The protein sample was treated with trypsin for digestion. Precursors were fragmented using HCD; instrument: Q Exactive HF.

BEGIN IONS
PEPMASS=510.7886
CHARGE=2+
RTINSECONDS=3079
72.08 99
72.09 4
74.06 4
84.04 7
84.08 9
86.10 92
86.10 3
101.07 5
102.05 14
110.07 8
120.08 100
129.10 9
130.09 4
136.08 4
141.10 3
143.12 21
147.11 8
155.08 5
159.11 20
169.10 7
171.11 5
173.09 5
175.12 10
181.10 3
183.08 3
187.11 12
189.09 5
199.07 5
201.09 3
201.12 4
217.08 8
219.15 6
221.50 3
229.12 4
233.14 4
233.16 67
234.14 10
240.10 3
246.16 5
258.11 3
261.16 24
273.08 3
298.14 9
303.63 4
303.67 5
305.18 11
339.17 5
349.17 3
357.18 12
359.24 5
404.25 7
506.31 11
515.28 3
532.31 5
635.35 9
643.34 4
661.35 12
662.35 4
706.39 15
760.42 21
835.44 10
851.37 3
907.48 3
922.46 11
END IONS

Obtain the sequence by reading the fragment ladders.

The 2+ precursor at m/z 510.7886 corresponds to a neutral mass of 1019.563 Da.

Here is the y series, read from the C-terminus and starting from water plus a proton (19.018):
y1 147.11: +128.09 = K
y2 234.14: +87.03 = S
y3 305.18: +71.04 = A
y4 404.25: +99.07 = V
y5 532.31: +128.06 = Q
y6 661.35: +129.04 = E
y7 760.42: +99.07 = V
y8 907.48: +147.06 = F
Gap from the last y ion to MH+: 113.09 = L/I

The spectrum is assigned to LFVEQVASK, calculated mass 1019.565 Da. Telling L from I takes more than these masses.

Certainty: 0.99
Fragment matches:
- 147.11: y1
- 234.14: y2
- 305.18: y3
- 404.25: y4
- 532.31: y5
- 661.35: y6
- 760.42: y7
- 907.48: y8
- 261.16: b2
- 129.10: y1-H2O
- 130.09: y1-NH3
- 515.28: y5-NH3
- 643.34: y6-H2O
- 233.16: a2
- 143.12: int VA-CO
- 171.11: int VA
- 201.12: int VE-CO
- 229.12: int VE
- 240.10: int EQ-H2O
- 258.11: int EQ
- 339.17: int VEQ-H2O
- 357.18: int VEQ
- 72.08: Imm-V
- 84.04: Imm-E-H2O
- 84.08: Imm-K-NH3
- 86.10: Imm-L/I
- 101.07: Imm-Q
- 102.05: Imm-E
- 120.08: Imm-F